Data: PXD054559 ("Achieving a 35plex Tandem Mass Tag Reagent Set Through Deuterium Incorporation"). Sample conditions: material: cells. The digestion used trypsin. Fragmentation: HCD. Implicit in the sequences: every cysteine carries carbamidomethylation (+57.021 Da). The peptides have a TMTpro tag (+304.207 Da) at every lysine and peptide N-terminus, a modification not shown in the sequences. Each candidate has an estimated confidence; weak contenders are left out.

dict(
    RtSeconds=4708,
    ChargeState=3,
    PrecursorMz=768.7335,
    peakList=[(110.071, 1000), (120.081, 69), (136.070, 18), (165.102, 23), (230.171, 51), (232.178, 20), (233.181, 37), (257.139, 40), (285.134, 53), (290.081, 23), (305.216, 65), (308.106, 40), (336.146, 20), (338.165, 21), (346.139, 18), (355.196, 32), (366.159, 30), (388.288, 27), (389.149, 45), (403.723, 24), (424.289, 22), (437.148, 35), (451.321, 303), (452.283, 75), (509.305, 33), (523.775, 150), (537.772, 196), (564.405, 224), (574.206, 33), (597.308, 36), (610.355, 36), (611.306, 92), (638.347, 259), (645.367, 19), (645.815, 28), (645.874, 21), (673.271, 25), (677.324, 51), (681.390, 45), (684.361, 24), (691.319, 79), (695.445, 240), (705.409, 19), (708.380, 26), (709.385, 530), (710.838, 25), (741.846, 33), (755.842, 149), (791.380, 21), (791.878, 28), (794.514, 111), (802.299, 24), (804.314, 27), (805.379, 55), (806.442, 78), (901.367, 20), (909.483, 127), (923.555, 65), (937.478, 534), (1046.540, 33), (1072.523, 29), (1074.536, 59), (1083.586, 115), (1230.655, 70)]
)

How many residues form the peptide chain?
The peptide has 14 residues.

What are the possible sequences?
FGEAPMHFCEVMLK
P(correct): 0.99
Competing matches: -

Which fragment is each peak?
110.071: immonium H, 120.081: immonium F, 257.139: internal HF-CO, 285.134: internal HF, 290.081: internal CE, 305.216: intact tag, 308.106: internal FC, 366.159: internal PMH, 389.149: internal CEV, 424.289: a1, 437.148: internal FCE, 451.321: y1, 452.283: b1, 509.305: b2, 537.772: b7++, 564.405: y2, 574.206: internal HFCE, 610.355: a3, 611.306: b8++, 638.347: b3, 681.390: a4, 684.361: y8++, 691.319: b9++, 695.445: y3, 709.385: b4, 755.842: b10++, 794.514: y4, 802.299: internal PMHFCE, 805.379: b11++, 806.442: b5, 909.483: a6, 923.555: y5, 937.478: b6, 1046.540: a7, 1074.536: b7, 1083.586: y6, 1230.655: y7

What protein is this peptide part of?
Anaphase-promoting complex subunit 2 (ANAPC2, Q9UJX6), residues 549 to 562.

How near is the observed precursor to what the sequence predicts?
Calculation gives m/z 768.7327, hence an error of +1.1 ppm.